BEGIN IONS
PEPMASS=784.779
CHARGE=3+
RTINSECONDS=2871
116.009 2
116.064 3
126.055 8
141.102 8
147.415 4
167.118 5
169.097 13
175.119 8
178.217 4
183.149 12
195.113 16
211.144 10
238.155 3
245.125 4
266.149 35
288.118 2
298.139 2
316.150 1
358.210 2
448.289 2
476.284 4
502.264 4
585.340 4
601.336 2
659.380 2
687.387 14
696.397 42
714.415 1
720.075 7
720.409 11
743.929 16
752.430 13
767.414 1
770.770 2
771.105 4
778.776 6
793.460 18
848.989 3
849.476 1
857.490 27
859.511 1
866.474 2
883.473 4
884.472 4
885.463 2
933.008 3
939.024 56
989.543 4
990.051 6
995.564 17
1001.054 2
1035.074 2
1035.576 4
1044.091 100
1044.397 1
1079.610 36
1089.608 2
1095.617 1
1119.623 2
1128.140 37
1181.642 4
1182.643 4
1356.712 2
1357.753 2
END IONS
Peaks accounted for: {"int PA-CO": 141.102, "a2": 167.118, "int PA": 169.097, "y1": 175.119, "int PI-CO": 183.149, "b2": 195.113, "int PI": 211.144, "a3": 238.155, "y2-NH3": 245.125, "b3": 266.149, "y3-NH3": 358.210, "a5": 448.289, "b5": 476.284, "int PIYQ": 502.264, "y11(2+)": 585.340, "int PIYQV": 601.336, "y13(2+)": 687.387, "y19(3+)": 696.397, "int PIYQVL": 714.415, "y20(3+)": 720.075, "y20(3+) isotope": 720.409, "y14(2+)": 743.929, "y21(3+)": 752.430, "b7": 767.414, "precursor-H2O(3+)": 778.776, "y15(2+)": 793.460, "y16(2+)": 857.490, "b8": 866.474, "b17(2+)": 883.473, "b18(2+)": 933.008, "y17(2+)": 939.024, "b19(2+)": 989.543, "b19(2+) isotope": 990.051, "y18(2+)": 995.564, "y19-NH3(2+)": 1035.576, "y19(2+)": 1044.091, "y20(2+)": 1079.610, "b21(2+)": 1089.608, "y10-NH3": 1095.617, "y21-NH3(2+)": 1119.623, "y21(2+)": 1128.140}
Candidates:
1) PPAPIYQVLGFGPRSQGVILSR [near certain, 99%]
Theoretical neutral mass: 2351.3114 Da | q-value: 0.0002

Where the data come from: The sample: run type: standard; material: synthetic tryptic peptide pool. Precursors were fragmented using HCD; instrument: Orbitrap Fusion ETD. Origin: chemical peptide synthesis.